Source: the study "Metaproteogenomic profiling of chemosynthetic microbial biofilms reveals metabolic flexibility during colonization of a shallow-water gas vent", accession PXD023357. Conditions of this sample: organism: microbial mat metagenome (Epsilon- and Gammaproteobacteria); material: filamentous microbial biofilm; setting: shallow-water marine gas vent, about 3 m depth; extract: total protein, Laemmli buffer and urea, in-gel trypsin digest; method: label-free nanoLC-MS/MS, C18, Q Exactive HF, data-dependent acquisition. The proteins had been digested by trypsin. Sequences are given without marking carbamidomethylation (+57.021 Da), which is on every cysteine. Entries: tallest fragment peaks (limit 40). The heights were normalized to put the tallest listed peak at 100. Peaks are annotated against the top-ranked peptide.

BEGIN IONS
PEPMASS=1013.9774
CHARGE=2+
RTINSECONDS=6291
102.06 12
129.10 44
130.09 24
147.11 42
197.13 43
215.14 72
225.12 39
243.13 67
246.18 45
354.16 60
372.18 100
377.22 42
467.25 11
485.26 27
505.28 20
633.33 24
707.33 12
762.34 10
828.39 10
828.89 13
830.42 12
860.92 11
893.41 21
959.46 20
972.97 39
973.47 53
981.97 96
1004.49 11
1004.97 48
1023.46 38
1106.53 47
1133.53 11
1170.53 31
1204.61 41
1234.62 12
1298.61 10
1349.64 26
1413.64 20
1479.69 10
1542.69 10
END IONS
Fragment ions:
147.11  y1 +K
246.18  y2 +V
377.22  y3 +M
505.28  y4 +Q
633.33  y6 +GA
1023.46  y9 +ENM[Oxidation]
1170.53  y10 +F
1298.61  y11 +K
1413.64  y12 +D
707.33  y12²⁺
1542.69  y13 +E
828.39  y14²⁺ +L
243.13  b2 +EI
372.18  b3 +E
485.26  b4 +L
1004.49  b8
1133.53  b9 +E
129.10  y1-H2O
130.09  y1-NH3
830.42  y8-CH4SO
959.46  y9-CH4SO
1106.53  y10-CH4SO
1234.62  y11-CH4SO
1349.64  y12-CH4SO
225.12  b2-H2O
354.16  b3-H2O
467.25  b4-H2O
102.06  a1
215.14  a2
981.97  p-CH4SO²⁺
1004.97  p-H2O²⁺
828.89  y14²⁺+i
Likeliest peptide: EIELEDKFENM[Oxidation]GAQMVK 99%
Chemical formula: C86H139N21O31S2
Monoisotopic mass: 2025.9387 Da
Error: +0.7 ppm
Intensity explained: 82%
Backbone bonds with an ion: 13 of 16
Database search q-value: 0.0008
Neutral mass: 2025.940 Da
Order taken from the database: E1-I2, N10-M11, G12-A13